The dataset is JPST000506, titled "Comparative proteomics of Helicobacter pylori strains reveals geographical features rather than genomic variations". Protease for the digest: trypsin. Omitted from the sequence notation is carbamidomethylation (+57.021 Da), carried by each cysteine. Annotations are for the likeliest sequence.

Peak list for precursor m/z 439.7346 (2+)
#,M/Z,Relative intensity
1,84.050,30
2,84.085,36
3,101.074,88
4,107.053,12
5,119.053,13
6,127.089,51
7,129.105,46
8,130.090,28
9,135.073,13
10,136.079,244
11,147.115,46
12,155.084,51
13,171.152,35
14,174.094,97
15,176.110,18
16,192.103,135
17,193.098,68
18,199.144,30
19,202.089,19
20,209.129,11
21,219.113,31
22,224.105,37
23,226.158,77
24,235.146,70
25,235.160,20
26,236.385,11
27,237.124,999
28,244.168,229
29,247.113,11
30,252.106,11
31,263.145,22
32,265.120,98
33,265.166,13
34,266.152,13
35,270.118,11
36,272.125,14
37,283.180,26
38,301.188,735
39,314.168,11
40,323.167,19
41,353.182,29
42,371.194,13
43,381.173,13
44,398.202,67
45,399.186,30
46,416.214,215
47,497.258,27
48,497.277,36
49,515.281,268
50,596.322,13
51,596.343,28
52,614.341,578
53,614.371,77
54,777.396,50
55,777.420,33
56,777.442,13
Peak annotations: immonium Y = 136.079, y1 = 147.115, int(VV-CO) = 171.152, int(VV) = 199.144, y2-H2O = 226.158, a2 = 237.124, y2 = 244.168, b2 = 265.120, int(VDG) = 272.125, y3-H2O = 283.180, y3 = 301.188, int(VVDG) = 371.194, y4-H2O = 398.202, y4-NH3 = 399.186, y4 = 416.214, y5-H2O = 497.277, y5 = 515.281, y6-H2O = 596.343, y6 = 614.341, y7 = 777.420
Suggested sequence: TYVVDGPK - 0.99
PTMs: none
Formula: C40H63N9O13
Calculated mass: 877.4545 Da
Matched intensity: 76%
Taxon: Helicobacter pylori